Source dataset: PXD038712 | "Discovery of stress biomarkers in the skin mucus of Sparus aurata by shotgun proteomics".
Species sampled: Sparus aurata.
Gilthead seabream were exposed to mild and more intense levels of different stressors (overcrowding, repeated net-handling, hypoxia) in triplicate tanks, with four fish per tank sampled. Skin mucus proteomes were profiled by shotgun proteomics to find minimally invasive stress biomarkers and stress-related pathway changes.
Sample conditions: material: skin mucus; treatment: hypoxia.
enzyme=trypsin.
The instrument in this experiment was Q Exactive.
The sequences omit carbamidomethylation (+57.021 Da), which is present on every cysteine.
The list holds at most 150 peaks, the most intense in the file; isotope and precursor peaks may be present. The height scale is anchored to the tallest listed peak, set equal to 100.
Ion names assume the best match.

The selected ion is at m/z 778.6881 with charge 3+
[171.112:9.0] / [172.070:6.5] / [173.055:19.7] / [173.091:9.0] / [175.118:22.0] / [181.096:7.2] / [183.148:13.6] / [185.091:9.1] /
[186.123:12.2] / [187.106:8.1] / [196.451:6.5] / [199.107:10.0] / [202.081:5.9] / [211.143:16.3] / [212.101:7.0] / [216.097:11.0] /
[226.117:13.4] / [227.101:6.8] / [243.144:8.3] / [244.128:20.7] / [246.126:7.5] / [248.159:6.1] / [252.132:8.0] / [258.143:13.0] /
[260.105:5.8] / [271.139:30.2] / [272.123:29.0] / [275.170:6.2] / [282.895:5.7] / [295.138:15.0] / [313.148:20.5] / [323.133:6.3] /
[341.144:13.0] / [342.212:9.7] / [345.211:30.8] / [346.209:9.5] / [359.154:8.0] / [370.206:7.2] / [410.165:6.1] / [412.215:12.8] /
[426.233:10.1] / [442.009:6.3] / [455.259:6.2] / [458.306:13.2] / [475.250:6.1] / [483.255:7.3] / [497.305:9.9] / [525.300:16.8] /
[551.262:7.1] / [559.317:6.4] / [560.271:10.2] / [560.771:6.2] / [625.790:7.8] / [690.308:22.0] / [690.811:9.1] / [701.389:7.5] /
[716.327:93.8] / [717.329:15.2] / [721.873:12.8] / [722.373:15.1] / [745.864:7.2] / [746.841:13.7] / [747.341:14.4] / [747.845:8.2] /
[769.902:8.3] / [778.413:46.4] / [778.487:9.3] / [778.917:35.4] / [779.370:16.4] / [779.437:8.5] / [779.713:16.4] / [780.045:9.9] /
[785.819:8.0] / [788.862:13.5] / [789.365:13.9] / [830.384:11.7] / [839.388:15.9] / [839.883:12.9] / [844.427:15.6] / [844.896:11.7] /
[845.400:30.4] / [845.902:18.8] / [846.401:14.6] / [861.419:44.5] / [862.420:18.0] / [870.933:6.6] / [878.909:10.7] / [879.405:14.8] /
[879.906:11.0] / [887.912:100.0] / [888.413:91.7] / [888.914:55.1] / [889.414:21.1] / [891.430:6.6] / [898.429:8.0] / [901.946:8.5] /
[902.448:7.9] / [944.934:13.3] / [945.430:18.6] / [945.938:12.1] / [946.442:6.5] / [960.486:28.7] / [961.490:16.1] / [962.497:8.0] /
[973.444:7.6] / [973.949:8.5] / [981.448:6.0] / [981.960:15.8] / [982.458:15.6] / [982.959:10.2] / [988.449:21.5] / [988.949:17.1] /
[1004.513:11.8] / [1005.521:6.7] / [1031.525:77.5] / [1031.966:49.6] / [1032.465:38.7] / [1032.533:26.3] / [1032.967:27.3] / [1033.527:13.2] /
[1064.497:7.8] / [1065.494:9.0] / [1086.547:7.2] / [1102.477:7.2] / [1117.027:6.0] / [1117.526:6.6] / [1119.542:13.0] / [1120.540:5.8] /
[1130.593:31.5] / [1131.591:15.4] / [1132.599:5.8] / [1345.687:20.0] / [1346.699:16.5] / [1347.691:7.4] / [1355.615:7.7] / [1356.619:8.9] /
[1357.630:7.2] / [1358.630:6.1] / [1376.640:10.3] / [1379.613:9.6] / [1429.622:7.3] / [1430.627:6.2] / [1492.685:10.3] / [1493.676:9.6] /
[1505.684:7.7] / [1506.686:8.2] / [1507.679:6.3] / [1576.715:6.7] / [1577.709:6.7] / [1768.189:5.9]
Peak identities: b(2) (173.055), a(3) (244.128), y(2)-NH3 (258.143), b(3) (272.123), y(2) (275.170), int. NPT-H2O (295.138), int. NPT (313.148), b(4)-H2O (341.144), y(3) (346.209), b(4) (359.154), y(4) (475.250), y(9) 2+ (560.271), y(9) 2+ M+1 (560.771), y(13) 2+ (788.862), y(13) 2+ M+1 (789.365), y(14)-H2O 2+ (830.384), y(14) 2+ (839.388), y(14) 2+ M+1 (839.883), y(15)-H2O 2+ (878.909), y(15)-NH3 2+ (879.405), y(15)-NH3 2+ M+1 (879.906), y(15) 2+ (887.912), y(15) 2+ M+1 (888.413), y(15) 2+ M+2 (888.914), y(15) 2+ M+3 (889.414), y(7) (891.430), y(16) 2+ (944.934), y(16) 2+ M+1 (945.430), y(16) 2+ M+2 (945.938), y(16) 2+ M+3 (946.442), y(17) 2+ (988.449), y(17) 2+ M+1 (988.949), y(8) (1004.513), y(8) M+1 (1005.521), y(18) 2+ (1031.966), y(18) 2+ M+1 (1032.465), y(18) 2+ M+2 (1032.967), y(9) (1119.542), y(9) M+1 (1120.540), y(11) (1376.640), y(12) (1505.684), y(12) M+1 (1506.686), y(12) M+2 (1507.679), y(13) (1576.715), y(13) M+1 (1577.709)
Best hit: DGVSSNPTAEEQDLMREEAQK
Reliability: 99%
Modifications: none
Molecular formula: C93H152N28O40S
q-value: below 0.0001
Protein: C-Jun-amino-terminal kinase-interacting protein 4 (SPAG9, A0A671VZD7)
Taxon: Sparus aurata
Order taken from the database: D1-G2, E11-Q12, M15-E17, Q20-K21
Probable second peptide in the scan: VGNVCLPVHYQGYENQQPTK (3+, m/z 777.71): y(2) (248.159), b(3) (271.139), y(3) (345.211), b(4) (370.206), y(9) (1064.497), y(11) (1355.615)